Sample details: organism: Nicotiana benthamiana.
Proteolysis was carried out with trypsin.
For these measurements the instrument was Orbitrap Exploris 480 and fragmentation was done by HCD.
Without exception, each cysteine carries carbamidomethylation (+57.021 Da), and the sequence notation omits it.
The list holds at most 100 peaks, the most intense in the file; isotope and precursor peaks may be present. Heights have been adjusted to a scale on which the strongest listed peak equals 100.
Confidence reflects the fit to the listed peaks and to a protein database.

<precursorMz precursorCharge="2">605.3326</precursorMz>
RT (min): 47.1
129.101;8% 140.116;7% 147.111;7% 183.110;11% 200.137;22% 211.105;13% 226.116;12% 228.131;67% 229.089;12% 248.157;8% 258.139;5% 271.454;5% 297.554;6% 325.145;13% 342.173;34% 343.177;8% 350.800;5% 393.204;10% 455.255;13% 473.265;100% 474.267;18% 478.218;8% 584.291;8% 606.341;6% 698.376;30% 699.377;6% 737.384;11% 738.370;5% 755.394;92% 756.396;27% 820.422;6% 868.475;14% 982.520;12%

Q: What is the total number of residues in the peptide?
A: Length: 12 residues.

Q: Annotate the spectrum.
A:
- 129.10: y1-H2O
- 147.11: y1
- 200.14: a2
- 211.11: b2-NH3
- 226.12: internal-PQ
- 228.13: b2
- 229.09: internal-NN
- 248.16: y2
- 325.15: b3-NH3
- 342.17: b3
- 343.18: b3 iso1
- 455.26: b4
- 473.27: y5
- 474.27: y5 iso1
- 584.29: y6-NH3
- 698.38: y7
- 699.38: y7 iso1
- 737.38: b7
- 738.37: y8-NH3
- 755.39: y8
- 756.40: y8 iso1
- 868.48: y9
- 982.52: y10

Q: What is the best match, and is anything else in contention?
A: LNNLGPQPGATK (confident, 99%)

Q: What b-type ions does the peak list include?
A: b2, b3, b4 and b7.

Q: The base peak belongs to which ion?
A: m/z: 473.265 | Ion: y5 | Description: the last 5 residues (PGATK), charge 1+

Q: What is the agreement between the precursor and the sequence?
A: The error is -0.6 ppm relative to the theoretical m/z of 605.3329.